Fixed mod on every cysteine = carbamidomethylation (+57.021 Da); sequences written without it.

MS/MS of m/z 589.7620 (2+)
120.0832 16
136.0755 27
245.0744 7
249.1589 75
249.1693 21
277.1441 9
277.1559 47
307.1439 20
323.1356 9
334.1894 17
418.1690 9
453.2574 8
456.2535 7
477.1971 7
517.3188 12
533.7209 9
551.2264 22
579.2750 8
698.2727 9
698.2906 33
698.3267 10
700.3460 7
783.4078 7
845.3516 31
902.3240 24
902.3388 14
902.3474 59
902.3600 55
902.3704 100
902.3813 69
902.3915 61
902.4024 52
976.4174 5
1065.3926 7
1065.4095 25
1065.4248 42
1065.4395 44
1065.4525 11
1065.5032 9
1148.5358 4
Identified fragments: y2 +CK (307.14) | y5 +FDE (698.27) | y6 +F (845.35) | y7 +G (902.37) | y8 +Y (1065.44) | b2 +IY (277.16) | y3-18 (418.17) | a2 (249.16) | immonium F (120.08) | immonium Y (136.08)
Possible identities:
1) IYGFFDECK (confidence 99%)
Mods: only the fixed ones | Theoretical neutral mass: 1177.5114 Da | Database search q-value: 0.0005 | Precursor neutral mass: 1177.509 Da

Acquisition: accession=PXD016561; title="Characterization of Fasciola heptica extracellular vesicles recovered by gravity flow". Organism of origin: Fasciola hepatica. Digestion enzyme: trypsin.